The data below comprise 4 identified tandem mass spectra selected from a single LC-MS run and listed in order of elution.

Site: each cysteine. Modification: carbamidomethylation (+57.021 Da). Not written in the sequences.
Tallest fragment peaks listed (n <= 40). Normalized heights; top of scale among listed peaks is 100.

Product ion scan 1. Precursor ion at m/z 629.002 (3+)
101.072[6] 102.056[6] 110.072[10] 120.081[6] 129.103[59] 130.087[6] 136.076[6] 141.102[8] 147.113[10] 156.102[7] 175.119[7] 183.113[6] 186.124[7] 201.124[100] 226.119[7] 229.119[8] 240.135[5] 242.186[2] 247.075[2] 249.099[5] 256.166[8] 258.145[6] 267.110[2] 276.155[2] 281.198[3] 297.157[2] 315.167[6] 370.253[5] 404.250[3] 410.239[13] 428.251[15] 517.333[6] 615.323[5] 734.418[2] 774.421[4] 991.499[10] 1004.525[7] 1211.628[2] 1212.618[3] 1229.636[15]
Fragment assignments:
a2 201.124
y1-18 129.103
internal-IEGK 428.251
y10 1229.636
y1 147.113
b2 229.119
internal-GK 186.124
internal-PQ 226.119
y8 1004.525
internal-EGK 315.167
y4 517.333
y1-17 130.087
immonium Q 101.072
y2-18 258.145
immonium E 102.056
y10(2+) 615.323
y3 404.250
y10-17 1212.618
internal-KL 242.186
y10-18 1211.628
y2 276.155
internal-EGK-18 297.157
Best match: DIEGKLPQTEQELKEK [firm, 99%]
Share of listed intensity explained: 72%; Measured neutral mass: 1883.984 Da

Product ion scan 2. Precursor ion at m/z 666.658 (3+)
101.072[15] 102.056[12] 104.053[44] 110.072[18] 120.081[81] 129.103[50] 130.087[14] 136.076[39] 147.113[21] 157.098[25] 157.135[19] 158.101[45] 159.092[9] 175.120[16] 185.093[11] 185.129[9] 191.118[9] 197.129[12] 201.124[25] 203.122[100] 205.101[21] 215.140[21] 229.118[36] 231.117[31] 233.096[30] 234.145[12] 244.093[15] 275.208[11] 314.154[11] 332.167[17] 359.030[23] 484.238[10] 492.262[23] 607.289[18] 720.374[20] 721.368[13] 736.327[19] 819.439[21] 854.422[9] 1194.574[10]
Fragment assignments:
a2 203.122
y1-18 129.103
immonium M 104.053
b2 231.117
y4 492.262
y1 147.113
y7 819.439
y6 720.374
y5 607.289
b3 332.167
immonium Q 101.072
y1-17 130.087
immonium E 102.056
b3-18 314.154
y2 275.208
Best match: MVTMVEIDQMVIDGCKK with an M+1 precursor [good, 90%]
Share of listed intensity explained: 43%; Measured neutral mass: 1996.952 Da (M+1 peak)

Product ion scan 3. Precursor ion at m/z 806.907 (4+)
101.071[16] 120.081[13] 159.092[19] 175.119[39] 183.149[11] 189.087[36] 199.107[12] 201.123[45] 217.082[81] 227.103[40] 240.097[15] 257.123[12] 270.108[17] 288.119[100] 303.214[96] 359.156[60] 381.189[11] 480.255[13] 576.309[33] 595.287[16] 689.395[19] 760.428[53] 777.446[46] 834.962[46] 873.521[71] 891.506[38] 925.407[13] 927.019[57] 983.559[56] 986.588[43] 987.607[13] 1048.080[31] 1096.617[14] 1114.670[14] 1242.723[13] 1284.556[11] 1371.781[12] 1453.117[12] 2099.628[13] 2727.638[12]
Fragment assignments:
b3 288.119
y2 303.214
b2 217.082
y8 873.521
b4 359.156
y7 760.428
internal-LS 201.123
y1 175.119
a2 189.087
y5 576.309
y6 689.395
immonium W 159.092
b3-18 270.108
immonium Q 101.071
internal-PPWVD 595.287
y10 1114.670
y11 1242.723
internal-QQ 257.123
Best match: SEAAVPPWVDTNDEETIQQQILALSADKR [good, 90%]
Share of listed intensity explained: 58%; Measured neutral mass: 3223.599 Da

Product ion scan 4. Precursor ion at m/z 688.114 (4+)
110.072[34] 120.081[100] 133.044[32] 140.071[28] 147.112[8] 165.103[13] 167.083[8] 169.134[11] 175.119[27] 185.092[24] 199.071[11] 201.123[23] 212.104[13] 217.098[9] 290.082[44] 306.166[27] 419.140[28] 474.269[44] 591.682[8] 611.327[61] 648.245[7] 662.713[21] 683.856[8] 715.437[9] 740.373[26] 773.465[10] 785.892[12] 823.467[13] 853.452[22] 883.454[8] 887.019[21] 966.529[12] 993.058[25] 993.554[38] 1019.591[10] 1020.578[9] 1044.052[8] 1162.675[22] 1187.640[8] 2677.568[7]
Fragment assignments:
immonium F 120.081
y5 611.327
internal-CE 290.082
y4 474.269
y17(2+) isotope 993.554
immonium H 110.072
immonium C(cam) 133.044
y1 175.119
y5(2+) 306.166
y6 740.373
y17(2+) 993.058
y7 853.452
y10 1162.675
y15(2+) 887.019
b2-18 212.104
y8 966.529
b13-17(2+) 785.892
b15-18(2+) 883.454
y15(3+) 591.682
parent-17(4+) 683.856
b5-18 648.245
Best match: QTFCEVPDLDRIIPVLLEHGLER [good, 90%]
Share of listed intensity explained: 70%; Measured neutral mass: 2748.427 Da

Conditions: Sample source (organism): Homo sapiens. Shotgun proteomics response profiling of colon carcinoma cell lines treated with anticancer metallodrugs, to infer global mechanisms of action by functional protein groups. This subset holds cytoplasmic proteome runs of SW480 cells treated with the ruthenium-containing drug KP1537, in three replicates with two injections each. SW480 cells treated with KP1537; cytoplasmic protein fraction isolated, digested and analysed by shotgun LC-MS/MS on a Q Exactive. Recorded for this sample: strain: SW480; material: colon carcinoma cells; treatment: KP1537; extract: cytoplasmic fraction; method: shotgun LC-MS/MS, Q Exactive. Protein cleavage by trypsin. Ions fragmented via HCD.